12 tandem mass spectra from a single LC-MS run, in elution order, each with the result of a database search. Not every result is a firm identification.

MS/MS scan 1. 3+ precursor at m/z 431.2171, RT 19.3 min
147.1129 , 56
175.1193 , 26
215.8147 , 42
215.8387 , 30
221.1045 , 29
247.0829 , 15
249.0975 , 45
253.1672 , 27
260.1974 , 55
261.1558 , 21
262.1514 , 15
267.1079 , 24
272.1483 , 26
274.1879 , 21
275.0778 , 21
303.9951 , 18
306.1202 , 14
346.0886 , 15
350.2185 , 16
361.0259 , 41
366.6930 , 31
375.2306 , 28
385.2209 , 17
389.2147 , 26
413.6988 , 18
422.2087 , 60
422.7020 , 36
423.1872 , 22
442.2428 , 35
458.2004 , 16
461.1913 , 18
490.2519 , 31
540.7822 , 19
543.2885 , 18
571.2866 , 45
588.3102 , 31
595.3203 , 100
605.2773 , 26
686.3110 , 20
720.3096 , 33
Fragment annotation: y1 (147.1129), y7++ (366.6930), y4 (389.2147), b4 (461.1913)
Best candidate: DHHAVETLGGQK (0.90)
PTMs: none | Calculated mass: 1290.6317 Da | Bond coverage: 4 of 11 | Protein match: Calmodulin regulated spectrin associated protein family member 2 (CAMSAP2, G5E5A1) | Protein's organism: Bos taurus
Further peaks fit a co-eluting peptide: LRDGEDDDDIK (3+, m/z 430.87): y2 (260.1974), b3 (385.2209), b4 (442.2428), y4 (490.2519), b5 (571.2866), y5 (605.2773), b6 (686.3110), y6 (720.3096)

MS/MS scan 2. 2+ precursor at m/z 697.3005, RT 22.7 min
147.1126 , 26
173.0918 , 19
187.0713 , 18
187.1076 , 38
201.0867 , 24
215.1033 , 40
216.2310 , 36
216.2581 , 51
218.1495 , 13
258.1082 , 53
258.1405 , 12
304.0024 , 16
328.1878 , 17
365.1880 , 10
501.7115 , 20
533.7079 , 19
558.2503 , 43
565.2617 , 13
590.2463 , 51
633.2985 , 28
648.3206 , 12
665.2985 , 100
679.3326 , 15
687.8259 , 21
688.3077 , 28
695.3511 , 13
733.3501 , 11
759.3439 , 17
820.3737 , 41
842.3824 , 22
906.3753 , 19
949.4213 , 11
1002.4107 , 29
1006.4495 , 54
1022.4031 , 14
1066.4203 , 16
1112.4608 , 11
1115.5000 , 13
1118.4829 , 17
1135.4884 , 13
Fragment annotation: y1 (147.1126), a2 (187.1076), b2 (215.1033), y2 (218.1495), b3 (328.1878), y3 (365.1880), y9-CH4SO++ (501.7115), y9++ (533.7079), y10-CH4SO++ (558.2503), y5 (565.2617), y10++ (590.2463), precursor-CH4SO++ (665.2985), y7 (759.3439), y8-CH4SO (842.3824), y8 (906.3753), y9-CH4SO (1002.4107), y9 (1066.4203), y10-CH4SO (1115.5000)
Best candidate: DVLC(cam)M(ox)GHAEM(ox)AK (0.99)
PTMs: carbamidomethylation on C4, oxidation on M5 and oxidation on M10 | Calculated mass: 1392.5836 Da | Bond coverage: 8 of 11 | Protein match: 6-phosphogluconate dehydrogenase, decarboxylating (PGD, A0A3S5ZPM3) | Protein's organism: Bos taurus

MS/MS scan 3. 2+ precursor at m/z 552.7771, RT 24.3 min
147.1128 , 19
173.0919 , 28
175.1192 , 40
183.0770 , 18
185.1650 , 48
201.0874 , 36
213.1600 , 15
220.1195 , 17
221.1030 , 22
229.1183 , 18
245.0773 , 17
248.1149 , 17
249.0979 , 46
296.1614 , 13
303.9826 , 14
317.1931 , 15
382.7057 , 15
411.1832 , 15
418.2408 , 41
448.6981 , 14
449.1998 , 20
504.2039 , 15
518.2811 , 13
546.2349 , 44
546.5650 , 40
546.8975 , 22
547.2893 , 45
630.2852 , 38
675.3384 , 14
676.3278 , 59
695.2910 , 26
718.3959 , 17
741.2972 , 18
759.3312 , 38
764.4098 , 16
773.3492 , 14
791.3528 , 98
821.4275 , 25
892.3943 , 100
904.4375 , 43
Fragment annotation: y1 (175.1192), a2 (185.1650), b2 (213.1600), y6 (675.3384), y8 (892.3943)
Best candidate: LVGC(cam)SVQGER (0.90)
PTMs: carbamidomethylation on C4 | Calculated mass: 1103.5393 Da | Bond coverage: 3 of 9 | Protein match: Gasdermin E (GSDME, E1BFC3) | Protein's organism: Bos taurus

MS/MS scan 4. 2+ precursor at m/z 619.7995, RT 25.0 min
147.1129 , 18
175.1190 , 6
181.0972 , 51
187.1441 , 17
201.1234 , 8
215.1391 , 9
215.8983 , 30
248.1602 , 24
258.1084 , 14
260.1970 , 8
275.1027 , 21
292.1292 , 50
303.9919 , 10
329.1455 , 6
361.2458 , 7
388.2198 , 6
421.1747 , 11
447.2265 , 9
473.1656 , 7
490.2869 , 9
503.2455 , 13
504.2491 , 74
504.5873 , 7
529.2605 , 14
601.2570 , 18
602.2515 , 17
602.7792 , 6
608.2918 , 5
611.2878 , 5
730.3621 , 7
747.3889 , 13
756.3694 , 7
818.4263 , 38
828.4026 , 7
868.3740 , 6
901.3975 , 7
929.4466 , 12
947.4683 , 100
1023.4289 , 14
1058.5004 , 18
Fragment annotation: y1 (147.1129), internal IT-CO (187.1441), internal IT (215.1391), y2 (248.1602), internal QE (258.1084), b2-NH3 (275.1027), b2 (292.1292), internal QEA (329.1455), y3 (361.2458), b3 (421.1747), y4 (490.2869), y9-H2O++ (529.2605), b5-H2O (602.2515), precursor-NH3++ (611.2878), y6-NH3 (730.3621), y6 (747.3889), y7 (818.4263), y8 (947.4683), y9-NH3 (1058.5004)
Best candidate: YQEAQEEITK (0.99)
PTMs: none | Calculated mass: 1237.5826 Da | Bond coverage: 7 of 9 | Protein match: Retinoic acid induced 14 (RAI14, F1N0H4) | Protein's organism: Bos taurus

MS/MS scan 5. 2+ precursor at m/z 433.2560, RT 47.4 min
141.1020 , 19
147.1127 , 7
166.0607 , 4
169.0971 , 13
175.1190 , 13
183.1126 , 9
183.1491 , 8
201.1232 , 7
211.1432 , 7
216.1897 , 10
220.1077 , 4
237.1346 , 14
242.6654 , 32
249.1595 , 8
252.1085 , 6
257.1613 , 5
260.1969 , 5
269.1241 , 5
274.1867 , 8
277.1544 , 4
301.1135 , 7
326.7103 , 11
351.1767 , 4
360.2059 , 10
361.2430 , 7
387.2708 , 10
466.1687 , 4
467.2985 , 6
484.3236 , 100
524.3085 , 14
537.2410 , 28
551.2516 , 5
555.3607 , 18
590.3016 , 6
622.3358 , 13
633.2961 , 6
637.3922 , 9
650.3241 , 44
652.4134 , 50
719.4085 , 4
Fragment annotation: y1 (147.1127), a2 (201.1232), y2 (260.1969), y3 (361.2430), y4 (524.3085), y5 (637.3922)
Best candidate: EVIYTLK (0.90)
PTMs: none | Calculated mass: 864.4957 Da | Bond coverage: 5 of 6 | Protein match: Gamma-tubulin complex component (TUBGCP2, A0ABI0NKK4) | Protein's organism: Bos taurus

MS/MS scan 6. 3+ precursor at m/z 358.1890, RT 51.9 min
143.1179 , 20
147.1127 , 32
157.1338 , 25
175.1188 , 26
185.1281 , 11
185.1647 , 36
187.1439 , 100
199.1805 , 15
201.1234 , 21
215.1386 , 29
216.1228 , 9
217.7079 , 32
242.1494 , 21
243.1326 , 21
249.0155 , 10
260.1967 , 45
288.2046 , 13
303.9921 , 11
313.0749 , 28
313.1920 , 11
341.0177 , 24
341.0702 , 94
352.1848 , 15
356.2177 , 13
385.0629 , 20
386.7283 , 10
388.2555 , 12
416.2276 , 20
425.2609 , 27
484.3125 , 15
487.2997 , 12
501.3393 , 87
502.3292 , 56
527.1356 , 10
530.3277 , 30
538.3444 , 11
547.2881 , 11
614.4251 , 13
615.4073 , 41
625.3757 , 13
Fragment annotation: y1 (175.1188), y2 (288.2046), y5++ (313.1920), precursor-H2O+++ (352.1848), y6++ (386.7283), y3 (425.2609), y4 (538.3444), y5 (625.3757)
Best candidate: QGDFSLHLR (0.90)
PTMs: none | Calculated mass: 1071.5461 Da | Bond coverage: 6 of 8 | Protein match: ICOS ligand (ICOSLG, E1BCU8) | Protein's organism: Bos taurus

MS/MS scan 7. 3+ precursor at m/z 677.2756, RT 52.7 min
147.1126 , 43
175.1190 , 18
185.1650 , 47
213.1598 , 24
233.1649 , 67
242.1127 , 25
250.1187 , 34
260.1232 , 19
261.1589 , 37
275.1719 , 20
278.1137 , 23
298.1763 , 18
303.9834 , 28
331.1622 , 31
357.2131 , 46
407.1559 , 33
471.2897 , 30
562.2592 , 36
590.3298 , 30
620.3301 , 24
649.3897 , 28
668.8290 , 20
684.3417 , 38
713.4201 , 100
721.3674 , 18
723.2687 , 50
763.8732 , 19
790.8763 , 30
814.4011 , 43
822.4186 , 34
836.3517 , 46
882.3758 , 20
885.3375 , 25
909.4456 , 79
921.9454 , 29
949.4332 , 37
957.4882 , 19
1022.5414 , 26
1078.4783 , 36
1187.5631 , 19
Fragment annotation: y1 (175.1190), a2 (233.1649), b2 (261.1589), y6 (684.3417), b7-H2O (836.3517), y15++ (885.3375)
Best candidate: IFFDTDDDDDM(ox)PHSTSR (0.60); else anything else (0.40)
Further peaks fit a co-eluting peptide: TSAALSTMGSAISR (2+, m/z 676.85): b3 (260.1232), b4 (331.1622), y6 (590.3298), y7 (721.3674), y8 (822.4186), y9 (909.4456)

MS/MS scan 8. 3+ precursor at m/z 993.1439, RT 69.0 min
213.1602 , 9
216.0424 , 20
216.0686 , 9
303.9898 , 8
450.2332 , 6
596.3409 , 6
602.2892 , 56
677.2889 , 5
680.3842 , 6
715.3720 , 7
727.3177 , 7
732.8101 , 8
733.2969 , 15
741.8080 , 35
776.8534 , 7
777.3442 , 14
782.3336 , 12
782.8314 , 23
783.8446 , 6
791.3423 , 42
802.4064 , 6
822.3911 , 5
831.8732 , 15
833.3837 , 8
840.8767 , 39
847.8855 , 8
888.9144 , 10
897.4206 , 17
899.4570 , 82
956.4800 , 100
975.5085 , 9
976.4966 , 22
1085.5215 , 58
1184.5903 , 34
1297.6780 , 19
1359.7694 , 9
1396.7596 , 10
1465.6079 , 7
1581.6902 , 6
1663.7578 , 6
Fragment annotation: internal VL (213.1602), y8++ (450.2332), y5 (602.2892), b12++ (677.2889), y6 (715.3720), b13-H2O++ (732.8101), b13-NH3++ (733.2969), b13++ (741.8080), b14-H2O++ (782.3336), b14-NH3++ (782.8314), b14++ (791.3423), y7 (802.4064), b15-H2O++ (831.8732), b15++ (840.8767), b16++ (897.4206), y8 (899.4570), y9 (956.4800), y10 (1085.5215), y11 (1184.5903), y12 (1297.6780), b14 (1581.6902)
Best candidate: QSQGQDHLSQEDEVVLVEGPSLPENSR (0.90)
PTMs: none | Calculated mass: 2976.4061 Da | Bond coverage: 11 of 26 | Protein match: NFATC2-interacting protein (NFATC2IP, F6QF17) | Protein's organism: Bos taurus

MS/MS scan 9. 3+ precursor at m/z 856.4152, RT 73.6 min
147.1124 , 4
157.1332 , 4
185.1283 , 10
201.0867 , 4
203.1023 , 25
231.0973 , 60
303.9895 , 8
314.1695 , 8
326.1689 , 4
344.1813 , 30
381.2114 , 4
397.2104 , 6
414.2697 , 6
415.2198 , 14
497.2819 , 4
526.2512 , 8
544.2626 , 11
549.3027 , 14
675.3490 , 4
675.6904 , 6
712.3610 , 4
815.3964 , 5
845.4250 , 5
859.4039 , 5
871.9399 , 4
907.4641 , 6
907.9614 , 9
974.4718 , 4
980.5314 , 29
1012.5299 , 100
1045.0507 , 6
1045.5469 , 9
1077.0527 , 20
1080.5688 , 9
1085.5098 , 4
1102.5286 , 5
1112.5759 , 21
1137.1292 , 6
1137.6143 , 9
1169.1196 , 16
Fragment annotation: y1 (147.1124), y4 (414.2697), y9 (845.4250), y10 (974.4718), y11-NH3 (1085.5098), y11 (1102.5286)
Best candidate: IC(cam)SIYTQSGENLVQEGSEASPIGK (0.60); else anything else (0.40)
Further peaks fit a co-eluting peptide: TELAEPIAIRPTSETVM(ox)YPAYAK (3+, m/z 856.44): b2 (231.0973), b3 (344.1813), y3 (381.2114), y5 (549.3027), y6 (712.3610)

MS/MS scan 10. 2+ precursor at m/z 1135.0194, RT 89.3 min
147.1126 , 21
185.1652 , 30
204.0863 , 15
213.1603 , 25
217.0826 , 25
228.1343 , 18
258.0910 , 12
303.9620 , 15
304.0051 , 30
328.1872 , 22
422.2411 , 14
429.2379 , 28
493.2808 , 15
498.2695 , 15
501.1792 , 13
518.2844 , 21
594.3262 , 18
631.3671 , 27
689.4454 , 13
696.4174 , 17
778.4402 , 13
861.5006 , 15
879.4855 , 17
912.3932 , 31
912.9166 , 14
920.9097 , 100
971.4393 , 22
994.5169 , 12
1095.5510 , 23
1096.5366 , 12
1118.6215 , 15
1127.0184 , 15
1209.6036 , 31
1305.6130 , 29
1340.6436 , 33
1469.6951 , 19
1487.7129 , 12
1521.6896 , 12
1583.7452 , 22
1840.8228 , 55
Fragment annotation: y1 (147.1126), a2 (185.1652), b2 (213.1603), internal DT (217.0826), internal PC(cam) (258.0910), b3 (328.1872), b4 (429.2379), internal PC(cam)NE (501.1792), y4 (518.2844), y5 (631.3671), y6 (778.4402), y7 (879.4855), b8-NH3 (912.3932), y15++ (920.9097), y16++ (971.4393), y8 (994.5169), y9 (1095.5510), y10 (1209.6036), y11 (1340.6436), y12 (1469.6951), y13 (1583.7452), y15 (1840.8228)
Best candidate: IVDTPC(cam)NEMNTDTFLEEIK (0.99)
PTMs: carbamidomethylation on C6 | Calculated mass: 2268.0290 Da | Bond coverage: 14 of 18 | Protein match: Probable aminopeptidase NPEPL1 (NPEPL1, A0AAF6DME4) | Protein's organism: Bos taurus

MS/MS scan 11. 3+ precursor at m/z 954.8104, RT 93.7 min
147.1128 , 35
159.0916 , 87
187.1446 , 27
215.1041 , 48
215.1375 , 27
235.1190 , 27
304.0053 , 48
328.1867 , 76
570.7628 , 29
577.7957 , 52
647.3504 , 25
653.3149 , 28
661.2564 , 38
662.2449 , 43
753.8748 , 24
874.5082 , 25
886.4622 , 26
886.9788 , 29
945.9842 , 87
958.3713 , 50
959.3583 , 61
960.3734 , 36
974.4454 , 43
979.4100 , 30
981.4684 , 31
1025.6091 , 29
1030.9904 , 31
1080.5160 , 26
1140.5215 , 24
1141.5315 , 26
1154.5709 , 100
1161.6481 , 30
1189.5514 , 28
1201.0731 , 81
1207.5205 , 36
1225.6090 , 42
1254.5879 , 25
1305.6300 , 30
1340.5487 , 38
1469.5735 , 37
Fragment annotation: y1 (147.1128), b10++ (570.7628), y10++ (577.7957), b10 (1140.5215), b10 M+1 (1141.5315), y10 (1154.5709), y11 (1225.6090)
Best candidate: LALVHDMAEC(cam)IVGDIAPADNVPREEK (0.60); else anything else (0.40)

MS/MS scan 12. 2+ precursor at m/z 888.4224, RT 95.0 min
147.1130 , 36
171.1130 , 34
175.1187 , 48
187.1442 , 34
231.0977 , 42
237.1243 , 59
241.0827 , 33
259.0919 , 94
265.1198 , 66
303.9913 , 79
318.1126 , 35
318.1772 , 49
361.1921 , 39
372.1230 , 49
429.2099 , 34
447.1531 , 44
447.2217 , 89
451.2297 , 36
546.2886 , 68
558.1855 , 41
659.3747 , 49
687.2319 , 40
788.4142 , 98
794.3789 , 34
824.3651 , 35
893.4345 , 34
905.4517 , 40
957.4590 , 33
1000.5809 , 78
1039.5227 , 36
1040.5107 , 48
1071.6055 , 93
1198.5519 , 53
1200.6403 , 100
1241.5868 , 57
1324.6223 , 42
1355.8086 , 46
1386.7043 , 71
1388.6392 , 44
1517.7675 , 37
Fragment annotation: y1 (147.1130), a2 (231.0977), b2-H2O (241.0827), b2 (259.0919), internal EMG (318.1126), y3 (318.1772), b3-H2O (372.1230), y4-H2O (429.2099), b4 (447.1531), y4 (447.2217), y5 (546.2886), b5-H2O (558.1855), y6 (659.3747), b6-H2O (687.2319), y7 (788.4142), y9 (1000.5809), y10 (1071.6055), y11 (1200.6403), y13 (1386.7043), y14 (1517.7675)
Best candidate: EEMGEEAIVELVENGK (0.99)
PTMs: none | Calculated mass: 1774.8295 Da | Bond coverage: 12 of 15 | Protein match: Myosin-9 (MYH9, F1MQ37) | Protein's organism: Bos taurus

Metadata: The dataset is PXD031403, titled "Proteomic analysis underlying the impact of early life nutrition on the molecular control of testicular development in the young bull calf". Source species: Bos taurus. Recorded for this sample: material: testes parenchyma. The peptides come from proteins digested with trypsin. Acquisition details: instrument Q Exactive, fragmentation HCD.